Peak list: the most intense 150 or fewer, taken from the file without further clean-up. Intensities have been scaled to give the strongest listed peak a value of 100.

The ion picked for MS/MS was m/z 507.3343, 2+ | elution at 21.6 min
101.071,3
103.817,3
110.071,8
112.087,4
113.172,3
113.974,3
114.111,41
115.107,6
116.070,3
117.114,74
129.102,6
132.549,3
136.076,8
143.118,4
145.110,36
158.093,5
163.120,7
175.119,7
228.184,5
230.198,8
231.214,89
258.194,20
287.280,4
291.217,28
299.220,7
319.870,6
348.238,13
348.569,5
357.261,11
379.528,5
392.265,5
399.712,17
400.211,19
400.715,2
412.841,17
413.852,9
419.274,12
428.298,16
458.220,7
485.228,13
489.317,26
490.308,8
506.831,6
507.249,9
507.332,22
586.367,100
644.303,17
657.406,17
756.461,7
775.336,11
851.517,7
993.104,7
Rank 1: (itraq4)-LVAPPTK(itraq4)
ID confidence: almost certain, 99%
Calculated mass: 1012.6525 Da
Intensity explained: 53%
Bonds covered: 6 of 6
Order not shown by the fragments: none
Explained peaks: reporter 114.111, reporter 115.107, reporter 117.114, cleaved tag 145.110, a1+ 230.198, b1+ 258.194, y1+ 291.217, b2+ 357.261, y2+ 392.265, b3+ 428.298, y3+ 489.317, prec++ 507.332, y4+ 586.367, y5+ 657.406

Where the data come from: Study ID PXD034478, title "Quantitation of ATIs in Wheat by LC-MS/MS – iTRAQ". The study covers Triticum aestivum and Triticum turgidum subsp. durum. Amylase/trypsin inhibitors (ATIs) were silenced in common wheat (Bobwhite, by RNAi) and durum wheat (Svevo, by CRISPR-Cas9 editing), and controls and silenced lines were compared by several LC-MS/MS quantitation approaches. In this iTRAQ dataset each durum or common wheat repetition combined the control cultivar (two channels) and one silenced line (two channels) in a 4-plex, fractionated into 12 high-pH fractions. Experimental condition: material: wholemeal flour (grain); extract: total extractable protein (50% 1-propanol, Tris-HCl, DTT), tryptic peptides; itraq mix: control cultivar (114, 116) and ATI-silenced line (115, 117). Digestion protease: trypsin. Instrument of acquisition: Q Exactive HF.